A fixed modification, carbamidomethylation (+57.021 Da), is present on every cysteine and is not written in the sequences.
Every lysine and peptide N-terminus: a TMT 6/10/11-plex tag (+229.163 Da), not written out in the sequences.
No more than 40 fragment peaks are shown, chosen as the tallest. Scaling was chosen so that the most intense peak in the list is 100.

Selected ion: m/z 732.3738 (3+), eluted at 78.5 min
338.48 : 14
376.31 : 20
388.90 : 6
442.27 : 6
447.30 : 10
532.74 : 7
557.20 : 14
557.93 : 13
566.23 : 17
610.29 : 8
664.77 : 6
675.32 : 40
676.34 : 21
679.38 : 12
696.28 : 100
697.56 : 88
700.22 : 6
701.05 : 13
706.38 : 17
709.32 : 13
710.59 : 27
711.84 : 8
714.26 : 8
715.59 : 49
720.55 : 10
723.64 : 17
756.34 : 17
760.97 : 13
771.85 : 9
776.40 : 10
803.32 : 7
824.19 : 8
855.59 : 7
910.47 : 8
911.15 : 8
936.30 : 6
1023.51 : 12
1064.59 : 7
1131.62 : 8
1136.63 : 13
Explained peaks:
y1 +K 376.31
y2 +A 447.30
y4 +PM 675.32
y4++ 338.48
y5 +T 776.40
y5++ 388.90
y6 +C 936.30
y7 +Q 1064.59
y7++ 532.74
b8 1131.62
b8++ 566.23
b10++ +QC 710.59
b11++ +T 760.97
b14++ +PMA 910.47
b2-H2O 442.27
b4-NH3 700.22
b8-H2O++ 557.20
y4 isotope 676.34
Possible sequences:
  TEQELDSVQCTPMAK, probability 0.90
Modifications: only the fixed ones; Chemical formula: C86[13C]8H157N21[15N]2O32S2; Theoretical neutral mass: 2194.1016 Da; Cleavages seen: 6 of 14; From protein: Nucleus accumbens-associated protein 1 (Nacc1, Q7TSZ8); Residues: 168-182; Protein's organism: Mus musculus

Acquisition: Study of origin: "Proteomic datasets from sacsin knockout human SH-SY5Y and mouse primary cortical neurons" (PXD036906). Sampled organism(s): Mus musculus. Proteins were cut into peptides with trypsin. Fragmentation used: CID. Fragments were measured at unit resolution, so match them within 0.5 m/z.